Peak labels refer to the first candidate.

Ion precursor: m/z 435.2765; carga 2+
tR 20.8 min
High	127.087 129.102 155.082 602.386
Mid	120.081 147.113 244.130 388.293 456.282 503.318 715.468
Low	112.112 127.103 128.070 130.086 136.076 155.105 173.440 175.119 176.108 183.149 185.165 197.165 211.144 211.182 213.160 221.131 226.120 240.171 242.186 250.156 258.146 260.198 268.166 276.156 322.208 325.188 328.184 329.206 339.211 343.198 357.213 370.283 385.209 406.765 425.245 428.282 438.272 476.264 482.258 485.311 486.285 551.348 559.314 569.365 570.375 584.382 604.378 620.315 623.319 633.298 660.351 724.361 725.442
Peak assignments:
* 147.11 = y(1) +K
* 260.20 = y(2) +I
* 388.29 = y(3) +K
* 503.32 = y(4) +D
* 602.39 = y(5) +V
* 715.47 = y(6) +I
* 406.77 = y(7)++ +P
* 155.08 = b(2) +GP
* 268.17 = b(3) +I
* 482.26 = b(5) +VD
* 129.10 = y(1)-H2O
* 130.09 = y(1)-NH3
* 242.19 = y(2)-H2O
* 370.28 = y(3)-H2O
* 485.31 = y(4)-H2O
* 486.29 = y(4)-NH3
* 584.38 = y(5)-H2O
* 250.16 = b(3)-H2O
* 127.09 = a(2)
* 240.17 = a(3)
* 183.15 = int(PI-CO)
* 185.17 = int(IV-CO)
* 211.14 = int(PI)
* 213.16 = int(IV)
* 244.13 = int(DK)
* 328.18 = int(IVD)
* 343.20 = int(VDK)
* 357.21 = int(DKI)
* 456.28 = int(IVDK)
Putative peptide: GPIVDKIK
Estimated confidence: confident
Modified residues: none
Chemical formula: C40H72N10O11
Theoretical neutral mass: 868.5382 Da
Precursor mass error: +0.3 ppm
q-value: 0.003
Source protein: Metallo-beta-lactamase domain protein (HMPREF0397_1186, D5RDA1)
Species: Fusobacterium nucleatum
Observed mass: 868.538 Da
Cleavage: one end was not made by the enzyme
Order taken from the database: none

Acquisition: Source organism: Fusobacterium nucleatum subsp. nucleatum ATCC 23726. The study maps the RNA landscape of Fusobacterium nucleatum and tests the regulatory sRNA FoxI by proteomics. Total protein or outer membrane fractions were analysed from bacteria carrying an empty vector, a FoxI overexpression plasmid, or a plasmid expressing the mutant FoxI-3C, with a gel region of interest analysed. Experimental condition: strain: ATCC 23726. Digestion enzyme: trypsin. Setup: Orbitrap Fusion, HCD.